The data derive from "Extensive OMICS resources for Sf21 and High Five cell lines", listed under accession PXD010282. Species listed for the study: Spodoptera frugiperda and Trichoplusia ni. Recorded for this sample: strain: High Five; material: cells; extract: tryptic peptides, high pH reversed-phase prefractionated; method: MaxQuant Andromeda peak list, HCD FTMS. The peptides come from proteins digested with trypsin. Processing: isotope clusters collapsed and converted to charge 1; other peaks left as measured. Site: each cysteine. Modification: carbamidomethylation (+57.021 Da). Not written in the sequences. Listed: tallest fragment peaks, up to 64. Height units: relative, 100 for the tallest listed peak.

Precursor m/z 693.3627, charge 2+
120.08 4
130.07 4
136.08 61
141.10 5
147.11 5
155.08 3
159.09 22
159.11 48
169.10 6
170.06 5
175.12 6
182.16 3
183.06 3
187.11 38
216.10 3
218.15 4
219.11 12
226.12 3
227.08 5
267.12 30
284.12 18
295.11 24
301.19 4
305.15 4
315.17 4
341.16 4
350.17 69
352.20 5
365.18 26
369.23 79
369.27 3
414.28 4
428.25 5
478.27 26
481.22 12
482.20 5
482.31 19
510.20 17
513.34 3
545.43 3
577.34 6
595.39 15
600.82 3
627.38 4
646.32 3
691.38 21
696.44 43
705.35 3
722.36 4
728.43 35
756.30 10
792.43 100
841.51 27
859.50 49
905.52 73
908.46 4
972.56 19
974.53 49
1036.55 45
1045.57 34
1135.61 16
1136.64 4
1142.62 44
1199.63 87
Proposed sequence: SVYMITNVLM[Oxidation]AK
Posterior probability: 0.99
Elemental formula: C61H104N14O18S2
Monoisotopic mass: 1384.7094 Da
Matched intensity: 61%
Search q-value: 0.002
Species: Trichoplusia ni
Precursor neutral mass: 1384.711 Da
Fragment ions:
m/z 136.08: Y immonium
m/z 147.11: y_1
m/z 159.11: a_2
m/z 169.10: b_2-H2O
m/z 187.11: b_2
m/z 216.10: TN internal
m/z 218.15: y_2
m/z 267.12: YM-CO internal
m/z 295.11: YM internal
m/z 301.19: y_3-CH4SO
m/z 315.17: TNV internal
m/z 350.17: b_3
m/z 365.18: y_3
m/z 414.28: y_4-CH4SO
m/z 428.25: ITNV internal
m/z 478.27: y_4
m/z 481.22: b_4
m/z 513.34: y_5-CH4SO
m/z 577.34: y_5
m/z 627.38: y_6-CH4SO
m/z 691.38: y_6
m/z 728.43: y_7-CH4SO
m/z 792.43: y_7
m/z 841.51: y_8-CH4SO
m/z 905.52: y_8
m/z 908.46: b_8
m/z 972.56: y_9-CH4SO
m/z 1036.55: y_9
m/z 1199.63: y_10